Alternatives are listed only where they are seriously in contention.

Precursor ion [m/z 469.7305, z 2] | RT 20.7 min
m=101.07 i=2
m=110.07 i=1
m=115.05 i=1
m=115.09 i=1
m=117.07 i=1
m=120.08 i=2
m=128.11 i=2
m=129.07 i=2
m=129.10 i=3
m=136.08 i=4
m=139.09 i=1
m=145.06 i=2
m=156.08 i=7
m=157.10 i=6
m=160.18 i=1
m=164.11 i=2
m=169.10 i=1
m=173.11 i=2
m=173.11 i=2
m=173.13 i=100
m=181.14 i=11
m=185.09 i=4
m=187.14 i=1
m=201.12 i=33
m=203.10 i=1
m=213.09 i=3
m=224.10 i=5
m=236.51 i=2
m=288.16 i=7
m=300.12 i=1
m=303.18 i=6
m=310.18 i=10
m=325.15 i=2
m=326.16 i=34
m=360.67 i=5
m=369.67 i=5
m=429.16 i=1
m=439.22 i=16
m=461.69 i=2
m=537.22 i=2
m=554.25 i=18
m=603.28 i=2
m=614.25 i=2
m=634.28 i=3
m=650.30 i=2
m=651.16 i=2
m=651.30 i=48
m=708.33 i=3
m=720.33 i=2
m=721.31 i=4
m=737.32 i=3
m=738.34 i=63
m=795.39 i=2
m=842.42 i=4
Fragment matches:
- y1, 181.14
- y2, 310.18
- y3, 439.22
- y4, 554.25
- y5, 651.30
- y5(2+), 326.16
- y6, 738.34
- y6(2+), 369.67
- b2, 201.12
- b3, 288.16
- y1-NH3, 164.11
- y4-NH3, 537.22
- y5-NH3, 634.28
- y6-H2O, 720.33
- y6-NH3, 721.31
- y6-H2O(2+), 360.67
- a2, 173.13
- internal-SP-CO, 157.10
- internal-SP, 185.09
- internal-PD, 213.09
- internal-SPD, 300.12
- internal-SPDE, 429.16
Suggested sequence: SLSPDEER[Label:13C(6)] [0.99]
Molecular formula: C31[13C]6H61N11O17 | Mass error: +1.7 ppm | Protein: Telomere-associated protein RIF1 (RIF1, Q5UIP0) | Location: 2391-2398 | Species: Homo sapiens | Observed mass: 937.446 Da | Order taken from the database: S1-L2

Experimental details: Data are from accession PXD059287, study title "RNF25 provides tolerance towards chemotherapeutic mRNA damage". In terms of species, the sample is from Homo sapiens. Conditions of this sample: strain: HAP1; material: cells; dose: 5 µM; time: 4 hours; extract: diGly (ubiquitin remnant) peptide enrichment. Digested with trypsin. Data were collected with HCD fragmentation on Q Exactive Plus.